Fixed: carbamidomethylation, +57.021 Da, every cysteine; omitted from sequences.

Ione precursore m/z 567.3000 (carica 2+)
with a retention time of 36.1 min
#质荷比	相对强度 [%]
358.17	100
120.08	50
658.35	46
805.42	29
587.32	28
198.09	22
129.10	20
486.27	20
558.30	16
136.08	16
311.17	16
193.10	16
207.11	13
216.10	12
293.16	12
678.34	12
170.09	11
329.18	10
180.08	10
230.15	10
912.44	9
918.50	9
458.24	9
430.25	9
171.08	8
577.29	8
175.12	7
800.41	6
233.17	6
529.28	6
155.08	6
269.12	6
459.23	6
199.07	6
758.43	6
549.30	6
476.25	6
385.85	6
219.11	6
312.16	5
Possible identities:
1) QSLFATKPGGGA (almost certain)
PTMs: none; Elemental formula: C50H80N14O16; Calculated mass: 1132.5877 Da; Precursor mass error: -2.0 ppm; Cleavages seen: 6 of 11; Source protein: N-acetylgalactosamine kinase (GALK2, Q01415); Location: 441-452; Taxon: Homo sapiens; Residues the ladder does not order: Q1-S2, P8-A12
Fragment annotation:
120.08 → F immonium
155.08 → internal-PG
198.09 → b2-18
199.07 → b2-17
216.10 → b2
219.11 → internal-FA
230.15 → internal-TK
269.12 → internal-PGGG
311.17 → b3-18
312.16 → b3-17
329.18 → b3
358.17 → y5
458.24 → b4-18
459.23 → b4-17
476.25 → b4
486.27 → y6
529.28 → b5-18
558.30 → p-18(2+)
587.32 → y7
658.35 → y8
758.43 → b7-18
805.42 → y9
918.50 → y10

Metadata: Taxon: Homo sapiens. The method of fragmentation was HCD.